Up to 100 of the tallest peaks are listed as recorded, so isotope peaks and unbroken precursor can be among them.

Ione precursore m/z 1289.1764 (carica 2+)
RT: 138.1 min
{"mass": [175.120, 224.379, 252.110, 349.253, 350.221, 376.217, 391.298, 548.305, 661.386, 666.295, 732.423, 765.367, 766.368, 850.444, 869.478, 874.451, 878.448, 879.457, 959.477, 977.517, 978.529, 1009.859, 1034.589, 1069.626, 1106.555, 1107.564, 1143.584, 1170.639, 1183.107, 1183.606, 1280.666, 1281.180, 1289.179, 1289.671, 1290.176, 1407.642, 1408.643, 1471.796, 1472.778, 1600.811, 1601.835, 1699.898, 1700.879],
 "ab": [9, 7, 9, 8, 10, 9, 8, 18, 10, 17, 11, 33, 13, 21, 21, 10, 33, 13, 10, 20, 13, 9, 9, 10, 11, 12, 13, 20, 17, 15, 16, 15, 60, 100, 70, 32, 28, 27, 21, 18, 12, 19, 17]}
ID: VIHD(-18.01)NFGIVEGLMTTVHAITATQK (85%); anything else (15%)
Mods: dehydration on D4
Calculated monoisotopic mass: 2576.3421 Da
Precursor error: -1.5 ppm
Explained intensity: 73%
Backbone bonds with an ion: 12 of 23
Protein match: Glyceraldehyde-3-phosphate dehydrogenase (GAPDH, P04406)
Protein's organism: Homo sapiens
Order taken from the database: V1-I2, D4-G7, G11-M13, T14-V16, T20-A21, T22-K24
Peak identities: y(3) +TQK (376.217), y(5) +TA (548.305), y(6) +I (661.386), y(7) +A (732.423), y(8) +H (869.478), y(11) +TTV (1170.639), y(14) +GLM (1471.796), y(15) +E (1600.811), y(16) +V (1699.898), y(16)²⁺ (850.444), y(22)²⁺ (1183.107), b(3) +VIH (350.221), b(7) (765.367), b(8) +I (878.448), b(9) +V (977.517), b(10) +E (1106.555), b(22)-NH3²⁺ (1143.584), prec-NH3²⁺ (1280.666), prec²⁺ (1289.179), b(7) iso1 (766.368), b(8) iso1 (879.457), b(9) iso1 (978.529), b(10) iso1 (1107.564), y(22)²⁺ iso1 (1183.606), prec²⁺ iso1 (1289.671), prec²⁺ iso2 (1290.176)

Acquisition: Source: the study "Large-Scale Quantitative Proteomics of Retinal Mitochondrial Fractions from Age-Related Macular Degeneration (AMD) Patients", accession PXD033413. The sample derives from Homo sapiens. The sample: material: retinal pigment epithelium, organelle-enriched fraction; clinical group: early AMD (Minnesota Grading System stage 2). Digestion of the proteins employed trypsin. Spectrometer: Orbitrap Fusion Lumos.